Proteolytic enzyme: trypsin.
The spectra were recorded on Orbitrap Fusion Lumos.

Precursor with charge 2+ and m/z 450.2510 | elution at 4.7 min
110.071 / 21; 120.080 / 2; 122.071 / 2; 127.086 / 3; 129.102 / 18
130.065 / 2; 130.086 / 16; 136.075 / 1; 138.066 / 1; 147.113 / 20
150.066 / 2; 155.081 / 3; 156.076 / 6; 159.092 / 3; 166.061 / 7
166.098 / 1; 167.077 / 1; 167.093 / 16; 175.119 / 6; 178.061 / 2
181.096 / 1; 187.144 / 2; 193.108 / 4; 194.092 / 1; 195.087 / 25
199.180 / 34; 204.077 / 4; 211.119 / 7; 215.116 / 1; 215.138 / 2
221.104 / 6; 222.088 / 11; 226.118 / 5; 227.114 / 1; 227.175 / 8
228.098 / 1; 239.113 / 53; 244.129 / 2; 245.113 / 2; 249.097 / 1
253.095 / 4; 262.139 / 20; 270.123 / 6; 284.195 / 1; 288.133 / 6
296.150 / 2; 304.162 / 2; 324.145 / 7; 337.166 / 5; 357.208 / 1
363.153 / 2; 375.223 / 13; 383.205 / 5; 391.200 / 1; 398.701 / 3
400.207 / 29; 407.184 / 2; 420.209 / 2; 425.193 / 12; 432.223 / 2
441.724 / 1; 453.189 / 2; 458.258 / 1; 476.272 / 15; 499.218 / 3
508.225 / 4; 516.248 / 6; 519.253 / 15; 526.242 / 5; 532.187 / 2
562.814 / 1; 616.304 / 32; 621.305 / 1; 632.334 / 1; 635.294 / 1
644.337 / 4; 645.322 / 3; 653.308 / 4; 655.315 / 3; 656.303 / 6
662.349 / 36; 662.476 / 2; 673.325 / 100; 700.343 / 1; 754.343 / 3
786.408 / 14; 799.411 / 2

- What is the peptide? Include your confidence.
  LLGPSQER
Est. probability: 0.99

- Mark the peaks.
  175.119	y1
199.180	a2
227.175	b2
284.195	b3
304.162	y2
337.166	y6++
432.223	y3
519.253	y4
616.304	y5
655.315	y6-H2O
656.303	y6-NH3
673.325	y6
786.408	y7